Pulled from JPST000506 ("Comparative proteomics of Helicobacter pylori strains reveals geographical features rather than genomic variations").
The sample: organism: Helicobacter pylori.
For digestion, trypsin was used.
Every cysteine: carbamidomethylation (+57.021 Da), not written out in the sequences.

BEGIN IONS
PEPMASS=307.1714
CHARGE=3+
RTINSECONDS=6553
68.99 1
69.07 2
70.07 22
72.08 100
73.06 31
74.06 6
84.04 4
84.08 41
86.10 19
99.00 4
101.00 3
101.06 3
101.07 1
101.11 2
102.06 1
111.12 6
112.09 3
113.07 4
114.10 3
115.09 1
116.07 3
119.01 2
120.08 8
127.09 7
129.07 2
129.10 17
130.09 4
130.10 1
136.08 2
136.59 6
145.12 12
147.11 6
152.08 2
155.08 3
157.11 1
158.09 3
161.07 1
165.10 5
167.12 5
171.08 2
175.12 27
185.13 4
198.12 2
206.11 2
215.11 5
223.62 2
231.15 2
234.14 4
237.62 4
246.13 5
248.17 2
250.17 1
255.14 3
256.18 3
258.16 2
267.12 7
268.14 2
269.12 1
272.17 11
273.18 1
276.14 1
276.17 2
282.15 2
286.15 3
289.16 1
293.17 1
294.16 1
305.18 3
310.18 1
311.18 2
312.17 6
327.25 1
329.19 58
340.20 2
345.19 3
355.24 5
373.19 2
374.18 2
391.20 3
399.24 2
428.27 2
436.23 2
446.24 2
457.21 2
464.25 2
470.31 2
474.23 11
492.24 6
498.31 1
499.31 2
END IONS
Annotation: 175.12 [y1 +R] | 272.17 [y2 +P] | 136.59 [y2²⁺] | 329.19 [y3 +G] | 165.10 [y3²⁺] | 428.27 [y4 +V] | 276.17 [b2 +KF] | 391.20 [b3 +D] | 492.24 [b4 +T] | 157.11 [y1-H2O] | 158.09 [y1-NH3] | 255.14 [y2-NH3] | 311.18 [y3-H2O] | 312.17 [y3-NH3] | 258.16 [b2-H2O] | 373.19 [b3-H2O] | 474.23 [b4-H2O] | 237.62 [b4-H2O²⁺] | 101.11 [a1] | 248.17 [a2] | 464.25 [a4] | 127.09 [internal-GP-CO] | 155.08 [internal-GP] | 70.07 [imm(P)] | 72.08 [imm(V)] | 74.06 [imm(T)] | 84.08 [imm(K-NH3)] | 112.09 [imm(R-NH3)] | 120.08 [imm(F)]
Peptide matches:
* KFDTVGPR (very strong, 99%)
Error: +0.1 ppm
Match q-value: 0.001
Protein match: Protein translocase subunit SecF (secF, O26073)
Position in protein: 121-128
Measured neutral mass: 918.492 Da